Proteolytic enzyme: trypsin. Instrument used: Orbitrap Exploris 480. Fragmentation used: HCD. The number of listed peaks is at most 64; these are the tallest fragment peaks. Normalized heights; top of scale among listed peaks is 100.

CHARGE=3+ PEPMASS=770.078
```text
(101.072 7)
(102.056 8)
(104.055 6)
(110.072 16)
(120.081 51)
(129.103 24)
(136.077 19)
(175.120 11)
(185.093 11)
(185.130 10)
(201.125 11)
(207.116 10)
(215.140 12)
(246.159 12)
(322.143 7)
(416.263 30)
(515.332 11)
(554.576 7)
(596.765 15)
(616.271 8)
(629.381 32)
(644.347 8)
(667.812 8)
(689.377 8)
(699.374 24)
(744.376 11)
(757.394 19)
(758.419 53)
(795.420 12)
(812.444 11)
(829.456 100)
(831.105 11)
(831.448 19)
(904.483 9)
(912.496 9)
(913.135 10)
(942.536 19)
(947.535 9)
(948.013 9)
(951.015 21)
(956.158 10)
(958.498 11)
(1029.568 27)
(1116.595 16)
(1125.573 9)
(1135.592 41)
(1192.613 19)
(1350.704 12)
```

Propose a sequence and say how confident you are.
MKENQLTLSFSSLAENVGIAR (0.99)

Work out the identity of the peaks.
101.072 [imm. Q]; 102.056 [imm. E]; 104.055 [imm. M]; 120.081 [imm. F]; 175.120 [y1]; 185.130 [int LA]; 201.125 [int LS]; 215.140 [int LT]; 246.159 [y2]; 322.143 [int SFS]; 416.263 [y4]; 515.332 [y5]; 629.381 [y6]; 744.376 [b6]; 758.419 [y7]; 829.456 [y8]; 942.536 [y9]; 958.498 [b8]; 1029.568 [y10]; 1116.595 [y11]; 1192.613 [b10]; 1350.704 [y13]

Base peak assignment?
The ion y8 accounts for m/z 829.456: the last 8 residues (AENVGIAR), charge 1+.